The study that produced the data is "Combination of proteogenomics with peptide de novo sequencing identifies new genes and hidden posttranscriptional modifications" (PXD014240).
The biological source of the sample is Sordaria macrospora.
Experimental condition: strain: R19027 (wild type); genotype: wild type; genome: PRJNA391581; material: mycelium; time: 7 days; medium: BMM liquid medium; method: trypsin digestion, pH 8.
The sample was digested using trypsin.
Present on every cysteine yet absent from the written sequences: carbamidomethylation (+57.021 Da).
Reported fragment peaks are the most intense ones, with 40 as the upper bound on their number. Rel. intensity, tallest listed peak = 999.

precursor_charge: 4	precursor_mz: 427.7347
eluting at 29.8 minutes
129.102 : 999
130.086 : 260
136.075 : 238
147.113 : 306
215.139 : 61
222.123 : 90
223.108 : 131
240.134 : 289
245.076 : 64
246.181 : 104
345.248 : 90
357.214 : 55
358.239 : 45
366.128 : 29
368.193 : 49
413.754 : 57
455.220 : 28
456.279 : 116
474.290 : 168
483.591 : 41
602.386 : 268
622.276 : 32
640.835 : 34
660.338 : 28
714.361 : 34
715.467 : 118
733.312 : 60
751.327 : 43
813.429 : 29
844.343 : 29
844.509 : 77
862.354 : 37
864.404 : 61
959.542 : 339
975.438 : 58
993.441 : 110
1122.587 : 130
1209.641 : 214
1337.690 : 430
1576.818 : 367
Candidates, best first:
* IEKGASYDEIKEVVK: 99%
Chemical formula: C76H126N18O26
Precursor mass error: +0.4 ppm
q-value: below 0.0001
Species: Sordaria macrospora
Observed mass: 1706.910 Da
Residues the ladder does not order: I1-K3
Ion assignments: y1-H2O = 129.10; y1-NH3 = 130.09; Y immonium = 136.08; y1 = 147.11; a2 = 215.14; internal DE = 245.08; y2 = 246.18; y3 = 345.25; internal KEV = 357.21; y6++ = 358.24; internal SYD = 366.13; y7-H2O++ = 413.75; y4-H2O = 456.28; y4 = 474.29; y5 = 602.39; y11++ = 640.84; y12-H2O++ = 660.34; y6 = 715.47; y7 = 844.51; b8 = 864.40; y8 = 959.54; b9-H2O = 975.44; b9 = 993.44; y9 = 1122.59; y10 = 1209.64; y12 = 1337.69; y14-H2O = 1576.82